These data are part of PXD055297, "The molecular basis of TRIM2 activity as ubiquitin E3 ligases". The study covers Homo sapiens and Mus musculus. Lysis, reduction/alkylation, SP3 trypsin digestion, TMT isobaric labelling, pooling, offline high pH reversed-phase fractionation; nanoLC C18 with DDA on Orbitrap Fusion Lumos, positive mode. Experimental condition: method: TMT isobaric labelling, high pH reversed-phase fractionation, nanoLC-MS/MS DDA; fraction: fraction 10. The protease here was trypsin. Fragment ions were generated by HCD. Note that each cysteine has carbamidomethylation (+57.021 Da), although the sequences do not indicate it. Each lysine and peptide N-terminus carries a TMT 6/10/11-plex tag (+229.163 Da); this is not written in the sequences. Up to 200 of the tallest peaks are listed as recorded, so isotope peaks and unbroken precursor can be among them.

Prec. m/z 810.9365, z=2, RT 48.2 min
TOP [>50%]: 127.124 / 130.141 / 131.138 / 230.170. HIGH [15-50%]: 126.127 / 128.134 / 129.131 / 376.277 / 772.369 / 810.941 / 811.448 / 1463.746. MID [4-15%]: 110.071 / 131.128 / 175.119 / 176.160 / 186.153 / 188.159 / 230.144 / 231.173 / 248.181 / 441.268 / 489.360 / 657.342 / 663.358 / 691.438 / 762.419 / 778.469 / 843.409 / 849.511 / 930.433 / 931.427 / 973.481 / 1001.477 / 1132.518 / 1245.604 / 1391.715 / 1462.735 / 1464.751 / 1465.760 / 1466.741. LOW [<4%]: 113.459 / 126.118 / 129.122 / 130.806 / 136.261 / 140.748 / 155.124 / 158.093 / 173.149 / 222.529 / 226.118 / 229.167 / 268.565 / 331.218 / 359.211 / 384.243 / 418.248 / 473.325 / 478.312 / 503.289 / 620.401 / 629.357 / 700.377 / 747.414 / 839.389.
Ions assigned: 376.277 y1, 489.360 y2, 620.401 y3, 691.438 y4, 778.469 y5, 849.511 y6, 384.243 b2, 441.268 b3, 657.342 b5, 772.369 b6, 843.409 b7, 930.433 b8, 1001.477 b9, 1132.518 b10, 1245.604 b11, 973.481 a9, 810.941 p^2, 230.170 whole tag, 126.118 reporter ion, 126.127 reporter ion, 127.124 reporter ion, 128.134 reporter ion, 129.131 reporter ion, 130.141 reporter ion, 131.138 reporter ion, 231.173 whole tag M+1, 811.448 p^2 M+1
First choice: PGGSEDASAMLK
Estimated confidence: firm, 99%
Modifications: only the fixed ones
Molecular formula: C63[13C]8H119N15[15N]2O23S
Calculated mass: 1619.8595 Da
Source protein: Thimet oligopeptidase (Thop1, Q8C1A5)
Residues: 648-659
Organism: Mus musculus
Observed mass: 1619.858 Da